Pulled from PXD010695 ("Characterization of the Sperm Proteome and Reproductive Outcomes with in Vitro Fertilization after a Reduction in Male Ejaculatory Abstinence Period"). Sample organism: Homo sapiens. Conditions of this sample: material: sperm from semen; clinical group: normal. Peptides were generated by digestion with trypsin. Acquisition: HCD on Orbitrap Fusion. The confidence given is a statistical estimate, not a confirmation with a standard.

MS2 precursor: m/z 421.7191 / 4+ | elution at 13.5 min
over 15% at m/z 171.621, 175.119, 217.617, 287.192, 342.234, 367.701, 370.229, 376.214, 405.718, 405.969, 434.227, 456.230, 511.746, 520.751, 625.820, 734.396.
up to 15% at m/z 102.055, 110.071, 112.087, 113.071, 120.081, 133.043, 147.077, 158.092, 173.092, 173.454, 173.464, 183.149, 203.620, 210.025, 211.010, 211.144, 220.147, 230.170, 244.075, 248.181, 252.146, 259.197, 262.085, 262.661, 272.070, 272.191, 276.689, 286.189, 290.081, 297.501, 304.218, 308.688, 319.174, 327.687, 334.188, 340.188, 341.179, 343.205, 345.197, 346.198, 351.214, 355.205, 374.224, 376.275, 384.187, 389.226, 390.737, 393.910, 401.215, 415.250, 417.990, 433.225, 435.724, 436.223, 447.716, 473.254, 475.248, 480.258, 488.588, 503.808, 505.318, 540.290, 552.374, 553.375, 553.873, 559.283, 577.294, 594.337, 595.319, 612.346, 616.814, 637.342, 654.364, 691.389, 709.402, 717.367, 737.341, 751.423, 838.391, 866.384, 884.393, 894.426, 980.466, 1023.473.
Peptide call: (+229.16)-GM(+15.99)PLEC(+57.02)PPRPER 99%
Modified residues: a TMT 6/10/11-plex tag on the N-terminus, oxidation on M2 and carbamidomethylation on C6 | Intensity explained: 68% | Measured neutral mass: 1682.847 Da | Order not shown by the fragments: P8-R9, P10-E11
Fragment assignments: 434.227 = b2; 287.192 = b1; 520.751 = y8²⁺; 456.230 = y7²⁺; 405.718 = prec-CH4SO⁴⁺; 405.969 = prec-CH4SO⁴⁺+i; 175.119 = y1; 734.396 = y6-NH3; 511.746 = y8-H2O²⁺; 376.214 = y6²⁺; 370.229 = b2-CH4SO; 367.701 = y6-NH3²⁺; 625.820 = y10²⁺; 577.294 = y9²⁺; 637.342 = y5-NH3; 401.215 = y3; 230.170 = tag ion; 183.149 = internal PL-CO; 751.423 = y6; 133.043 = imm. C(cam); 290.081 = internal EC(+57.02); 259.197 = a1; 112.087 = imm. R-NH3; 447.716 = y7-NH3²⁺; 211.144 = internal PL; 272.070 = internal EC(+57.02)-H2O; 102.055 = imm. E; 319.174 = y5-NH3²⁺; 654.364 = y5; 327.687 = y5²⁺; 158.092 = y1-NH3; 384.187 = y3-NH3; 1023.473 = y8-NH3; 262.085 = internal EC(+57.02)-CO; 540.290 = y4-NH3; 351.214 = internal PPR; 894.426 = y7-NH3; 340.188 = internal PLE; 480.258 = internal PRPE; 616.814 = y10-H2O²⁺